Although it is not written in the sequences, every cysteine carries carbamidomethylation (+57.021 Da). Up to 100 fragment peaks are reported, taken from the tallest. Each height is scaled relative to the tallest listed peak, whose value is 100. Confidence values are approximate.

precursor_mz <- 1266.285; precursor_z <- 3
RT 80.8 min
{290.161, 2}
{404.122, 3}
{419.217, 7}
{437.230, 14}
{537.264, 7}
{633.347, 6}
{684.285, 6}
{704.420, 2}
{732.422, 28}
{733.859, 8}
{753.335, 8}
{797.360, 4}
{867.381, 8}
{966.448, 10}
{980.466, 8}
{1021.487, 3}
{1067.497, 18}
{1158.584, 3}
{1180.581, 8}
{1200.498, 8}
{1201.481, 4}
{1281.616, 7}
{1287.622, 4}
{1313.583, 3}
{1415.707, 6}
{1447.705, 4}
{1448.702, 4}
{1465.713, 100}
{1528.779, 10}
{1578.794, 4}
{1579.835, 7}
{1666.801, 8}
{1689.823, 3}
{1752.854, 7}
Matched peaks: 1465.713 is y(14) | 732.422 is b(6) | 1067.497 is y(10) | 437.230 is b(3) | 1528.779 is b(13) | 966.448 is b(16)(2+) | 1180.581 is y(11) | 753.335 is y(7) | 867.381 is y(8) | 980.466 is y(9) | 419.217 is b(3)-18 | 1752.854 is y(17) | 1281.616 is y(12) | 537.264 is y(5) | 633.347 is b(5) | 684.285 is internal PDDVEQ | 1415.707 is b(12) | 1448.702 is y(14)-17 | 1447.705 is y(14)-18 | 1287.622 is b(11) | 1578.794 is y(15) | 1158.584 is b(10) | 404.122 is internal CNE | 704.420 is a(6)
Best hit: HLWPVVPDDVEQLCNELSSIPSTLSLNSESTSSR (confidence 0.99)
Elemental formula: C162H258N44O59S
Calculated mass: 3795.8261 Da
Matched intensity: 85%
Protein match: Rapamycin-insensitive companion of mTOR (RICTOR, Q6R327)
Location: 999-1032
Organism: Homo sapiens
Precursor neutral mass: 3795.833 Da
Order not fixed by the main ion series: H1-W3, P4-V5, P7-V10, C14-E16, P21-S22, S28-E29, S30-R34

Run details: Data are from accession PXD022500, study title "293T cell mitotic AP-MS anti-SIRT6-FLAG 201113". The sample under study is from Homo sapiens. Sample details: strain: HEK293T; material: cells; treatment: paclitaxel (mitotic arrest); time: mitosis; medium: DMEM with 10% fetal bovine serum; extract: anti-FLAG immunoprecipitation, in-gel digest. Enzyme used for proteolysis: trypsin. Instrument and fragmentation method: Q Exactive HF, HCD.